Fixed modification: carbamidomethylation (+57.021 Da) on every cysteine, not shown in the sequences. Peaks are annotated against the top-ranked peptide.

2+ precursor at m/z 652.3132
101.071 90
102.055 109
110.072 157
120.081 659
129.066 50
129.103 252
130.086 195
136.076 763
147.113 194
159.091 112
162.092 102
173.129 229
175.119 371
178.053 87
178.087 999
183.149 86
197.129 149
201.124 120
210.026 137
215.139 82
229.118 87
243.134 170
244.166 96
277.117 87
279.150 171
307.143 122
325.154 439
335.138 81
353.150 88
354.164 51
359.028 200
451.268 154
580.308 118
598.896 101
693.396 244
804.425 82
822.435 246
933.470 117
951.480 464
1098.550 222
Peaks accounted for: y1 +R (175.119); y3 +LY (451.268); y4 +E (580.308); y5 +L (693.396); y6 +E (822.435); y7 +E (951.480); y8 +F (1098.550); b2 +(+42.01)-YF (353.150); y6-H2O (804.425); y7-H2O (933.470); b2-H2O (335.138); a1 (178.087); a2 (325.154); internal EL-CO (215.139); internal EL (243.134); internal FE (277.117); imm. E (102.055); imm. F (120.081); imm. Y (136.076)
Assignment: (+42.01)-YFEELELYR
Estimated confidence: 0.99
Modified residues: acetylation on the N-terminus; Formula: C62H86N12O19; Calculated monoisotopic mass: 1302.6132 Da; Mass error: -1.1 ppm; Cleavages seen: 7 of 8; Organism: Homo sapiens; Precursor neutral mass: 1302.612 Da; Residues whose order the peaks leave open: L7-Y8

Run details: Species sampled: Homo sapiens. Recorded for this sample: material: ejaculated spermatozoa. Digestion of the proteins employed trypsin. The spectra were recorded with HCD fragmentation.